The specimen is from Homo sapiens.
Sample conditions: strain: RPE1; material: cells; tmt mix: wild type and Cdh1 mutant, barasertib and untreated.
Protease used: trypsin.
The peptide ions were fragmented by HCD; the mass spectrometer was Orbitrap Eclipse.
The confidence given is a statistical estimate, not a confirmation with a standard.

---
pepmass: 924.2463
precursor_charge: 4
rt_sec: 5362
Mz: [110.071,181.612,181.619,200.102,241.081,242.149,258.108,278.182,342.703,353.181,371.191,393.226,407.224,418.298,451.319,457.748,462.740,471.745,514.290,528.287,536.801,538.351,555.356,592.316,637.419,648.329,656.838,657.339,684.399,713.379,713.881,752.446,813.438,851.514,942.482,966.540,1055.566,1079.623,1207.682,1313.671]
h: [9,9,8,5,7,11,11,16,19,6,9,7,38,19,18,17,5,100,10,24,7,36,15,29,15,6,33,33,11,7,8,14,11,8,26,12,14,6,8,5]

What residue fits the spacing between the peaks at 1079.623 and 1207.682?
Gap 128.059: glutamine (Q), residue mass 128.059.

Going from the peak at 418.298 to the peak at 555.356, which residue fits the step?
The observed gap, 137.058, agrees with the residue mass of histidine (H), 137.059.

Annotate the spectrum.
m/z 451.319: y1
m/z 538.351: y2
m/z 637.419: y3
m/z 752.446: y4
m/z 851.514: y5
m/z 966.540: y6
m/z 1079.623: y7
m/z 1207.682: y8
m/z 418.298: b1
m/z 555.356: b2
m/z 278.182: b2²⁺
m/z 684.399: b3
m/z 342.703: b3²⁺
m/z 813.438: b4
m/z 407.224: b4²⁺
m/z 942.482: b5
m/z 471.745: b5²⁺
m/z 1055.566: b6
m/z 528.287: b6²⁺
m/z 592.316: b7²⁺
m/z 656.838: b8²⁺
m/z 713.379: b9²⁺
m/z 462.740: b5-H2O²⁺
m/z 648.329: b8-NH3²⁺
m/z 200.102: QA internal
m/z 242.149: IQ internal
m/z 258.108: QE internal
m/z 353.181: EIQ-H2O internal
m/z 371.191: EIQ internal
m/z 110.071: H immonium
m/z 657.339: b8²⁺ 13C
m/z 713.881: b9²⁺ 13C

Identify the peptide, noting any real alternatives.
[+304.2071]-LHEEEIQELQAQIQEQHVQIDVDVSK[+304.2071]
Assignment confidence: almost certain, 99%
Runners-up: none found

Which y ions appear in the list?
y1, y2, y3, y4, y5, y6, y7 and y8.

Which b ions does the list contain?
b1, b2, b3, b4, b5, b6, b7, b8 and b9.

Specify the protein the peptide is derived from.
Vimentin (VIM, P08670), residues 237 to 262.